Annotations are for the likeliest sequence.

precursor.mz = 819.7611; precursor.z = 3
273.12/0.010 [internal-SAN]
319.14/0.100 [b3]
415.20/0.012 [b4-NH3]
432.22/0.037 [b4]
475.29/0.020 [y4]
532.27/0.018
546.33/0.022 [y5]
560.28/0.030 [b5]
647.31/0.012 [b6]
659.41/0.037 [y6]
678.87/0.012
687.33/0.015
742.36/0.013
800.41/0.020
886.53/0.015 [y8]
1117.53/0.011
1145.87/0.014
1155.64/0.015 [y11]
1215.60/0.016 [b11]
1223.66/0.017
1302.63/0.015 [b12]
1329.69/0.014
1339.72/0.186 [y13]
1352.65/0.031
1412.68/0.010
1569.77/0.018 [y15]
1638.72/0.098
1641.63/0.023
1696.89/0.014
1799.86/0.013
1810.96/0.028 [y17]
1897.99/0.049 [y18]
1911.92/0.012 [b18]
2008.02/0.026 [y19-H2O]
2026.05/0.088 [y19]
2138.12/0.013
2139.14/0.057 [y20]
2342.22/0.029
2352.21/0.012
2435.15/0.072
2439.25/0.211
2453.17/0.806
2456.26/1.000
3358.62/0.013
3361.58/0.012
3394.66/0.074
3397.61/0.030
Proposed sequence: NGFIQSLKDDPSQ[Ammonia-loss]SANLLAEAKK, uncertain, 55% or NGFIQSLKDDPSQSAN[Ammonia-loss]LLAEAKK, outside chance, 15%
The peaks do not settle the modification site.
Precursor neutral mass: 2456.261 Da

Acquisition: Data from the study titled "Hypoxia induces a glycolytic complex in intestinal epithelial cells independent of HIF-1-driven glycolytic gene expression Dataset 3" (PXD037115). Sample from Homo sapiens. The digest was prepared with trypsin. Spectra were acquired on Q Exactive. These are deconvoluted peaks, so an ion of higher charge, the precursor included, can appear at its 1+ m/z.